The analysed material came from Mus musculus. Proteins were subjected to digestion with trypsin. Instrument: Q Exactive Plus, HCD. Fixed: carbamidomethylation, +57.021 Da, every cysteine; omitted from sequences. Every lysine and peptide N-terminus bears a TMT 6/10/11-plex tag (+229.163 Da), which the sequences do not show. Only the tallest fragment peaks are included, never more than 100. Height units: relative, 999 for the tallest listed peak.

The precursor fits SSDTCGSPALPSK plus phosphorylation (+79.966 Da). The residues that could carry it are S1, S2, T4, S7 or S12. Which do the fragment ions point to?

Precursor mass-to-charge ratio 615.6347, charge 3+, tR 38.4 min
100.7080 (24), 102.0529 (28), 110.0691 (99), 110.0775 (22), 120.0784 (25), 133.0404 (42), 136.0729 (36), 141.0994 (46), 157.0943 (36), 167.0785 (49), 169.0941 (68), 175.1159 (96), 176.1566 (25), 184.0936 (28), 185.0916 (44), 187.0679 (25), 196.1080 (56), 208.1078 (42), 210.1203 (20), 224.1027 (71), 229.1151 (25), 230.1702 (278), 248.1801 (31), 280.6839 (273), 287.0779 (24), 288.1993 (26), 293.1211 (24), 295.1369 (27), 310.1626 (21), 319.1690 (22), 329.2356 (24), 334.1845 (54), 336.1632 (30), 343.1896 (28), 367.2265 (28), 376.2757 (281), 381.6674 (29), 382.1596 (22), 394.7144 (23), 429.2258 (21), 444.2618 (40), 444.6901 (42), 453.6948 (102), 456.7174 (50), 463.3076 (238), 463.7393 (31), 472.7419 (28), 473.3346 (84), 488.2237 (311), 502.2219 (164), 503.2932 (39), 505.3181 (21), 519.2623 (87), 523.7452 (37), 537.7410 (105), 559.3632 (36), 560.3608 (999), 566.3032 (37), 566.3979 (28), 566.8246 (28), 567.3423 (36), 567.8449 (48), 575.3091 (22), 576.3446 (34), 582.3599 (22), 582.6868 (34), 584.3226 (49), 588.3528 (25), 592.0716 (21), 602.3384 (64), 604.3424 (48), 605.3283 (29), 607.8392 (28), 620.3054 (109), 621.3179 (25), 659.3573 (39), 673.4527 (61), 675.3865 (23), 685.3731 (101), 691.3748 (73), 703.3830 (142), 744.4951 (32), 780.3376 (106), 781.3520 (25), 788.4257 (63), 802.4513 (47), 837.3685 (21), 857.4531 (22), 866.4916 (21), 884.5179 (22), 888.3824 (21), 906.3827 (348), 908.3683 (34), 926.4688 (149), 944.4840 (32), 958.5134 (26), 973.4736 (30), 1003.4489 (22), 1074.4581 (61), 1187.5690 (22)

For b4 at 620.3054, b5 at 780.3376 and b6 at 837.3685, S7 gives a match and placement on T4 gives none. Putting the modification on S7 matches b3 at 519.2623, b4 at 620.3054 and b5 at 780.3376; putting it on S2 does not. Supporting ion data: y3++ at 280.6839, y2 at 463.3076 and y3 at 560.3608. Fit: S7, not S12. The modification is assigned to S7: SSDTCGS(ph)PALPSK.

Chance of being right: 99%
Ions assigned: 376.2757 is y1 +K, 463.3076 is y2 +S, 560.3608 is y3 +P, 280.6839 is y3++, 673.4527 is y4 +L, 519.2623 is b3 +SSD, 620.3054 is b4 +T, 780.3376 is b5 +C, 837.3685 is b6 +G, 906.3827 is b7-H3PO4, 1003.4489 is b8-H3PO4, 1074.4581 is b9-H3PO4, 1187.5690 is b10-H3PO4, 230.1702 is cleaved tag